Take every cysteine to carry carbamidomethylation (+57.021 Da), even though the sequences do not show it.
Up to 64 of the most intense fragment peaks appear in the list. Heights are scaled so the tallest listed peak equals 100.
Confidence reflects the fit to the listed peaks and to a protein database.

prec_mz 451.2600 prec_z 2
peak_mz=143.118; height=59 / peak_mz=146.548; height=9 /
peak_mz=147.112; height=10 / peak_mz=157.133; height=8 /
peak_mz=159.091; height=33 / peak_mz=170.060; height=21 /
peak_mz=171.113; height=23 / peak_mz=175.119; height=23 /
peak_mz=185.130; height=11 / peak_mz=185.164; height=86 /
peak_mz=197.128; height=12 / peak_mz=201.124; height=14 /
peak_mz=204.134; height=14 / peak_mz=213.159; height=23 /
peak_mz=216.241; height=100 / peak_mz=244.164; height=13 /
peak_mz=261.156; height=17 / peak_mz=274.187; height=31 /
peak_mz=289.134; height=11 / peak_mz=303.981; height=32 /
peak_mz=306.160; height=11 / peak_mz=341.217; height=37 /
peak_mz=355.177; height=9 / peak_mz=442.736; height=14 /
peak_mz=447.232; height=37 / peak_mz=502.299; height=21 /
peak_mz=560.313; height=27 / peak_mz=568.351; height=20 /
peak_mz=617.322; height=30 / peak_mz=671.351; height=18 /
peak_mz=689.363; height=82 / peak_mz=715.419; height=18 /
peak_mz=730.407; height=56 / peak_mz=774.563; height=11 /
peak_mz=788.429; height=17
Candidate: LVELWGGK, probability 0.99
Modifications: none | Chemical formula: C43H68N10O11 | Theoretical neutral mass: 900.5069 Da | Precursor error: -1.6 ppm | Share of listed intensity explained: 38% | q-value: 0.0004 | Source protein: Exportin-T (XPOT, E1B8Q8) | Species: Bos taurus | Observed mass: 900.505 Da | Stretches of unproven order: none
Interpreted peaks:
peak_mz=143.118; height=59; assignment=? / peak_mz=146.548; height=9; assignment=? /
peak_mz=147.112; height=10; assignment=y1+ / peak_mz=157.133; height=8; assignment=? /
peak_mz=159.091; height=33; assignment=immonium W / peak_mz=170.060; height=21; assignment=? /
peak_mz=171.113; height=23; assignment=? / peak_mz=175.119; height=23; assignment=? /
peak_mz=185.130; height=11; assignment=? / peak_mz=185.164; height=86; assignment=a2+ /
peak_mz=197.128; height=12; assignment=? / peak_mz=201.124; height=14; assignment=? /
peak_mz=204.134; height=14; assignment=y2+ / peak_mz=213.159; height=23; assignment=b2+ /
peak_mz=216.241; height=100; assignment=? / peak_mz=244.164; height=13; assignment=? /
peak_mz=261.156; height=17; assignment=y3+ / peak_mz=274.187; height=31; assignment=? /
peak_mz=289.134; height=11; assignment=? / peak_mz=303.981; height=32; assignment=? /
peak_mz=306.160; height=11; assignment=? / peak_mz=341.217; height=37; assignment=? /
peak_mz=355.177; height=9; assignment=? / peak_mz=442.736; height=14; assignment=? /
peak_mz=447.232; height=37; assignment=y4+ / peak_mz=502.299; height=21; assignment=? /
peak_mz=560.313; height=27; assignment=y5+ / peak_mz=568.351; height=20; assignment=? /
peak_mz=617.322; height=30; assignment=? / peak_mz=671.351; height=18; assignment=y6-H2O+ /
peak_mz=689.363; height=82; assignment=y6+ / peak_mz=715.419; height=18; assignment=? /
peak_mz=730.407; height=56; assignment=? / peak_mz=774.563; height=11; assignment=? /
peak_mz=788.429; height=17; assignment=y7+

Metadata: The analysed material came from Bos taurus. The study asks how a high versus moderate plane of nutrition from 2 to 12 weeks of age affects the proteome of the hypothalamic arcuate nucleus in dairy bull calves, in the context of earlier reproductive development. Arcuate nucleus tissue was collected at 12 weeks of age from calves in both diet groups and analysed by label-free proteomics, alongside miRNA and mRNA sequencing. Conditions of this sample: material: hypothalamic arcuate nucleus. Protein digestion was performed with trypsin. Acquisition: HCD on Q Exactive HF.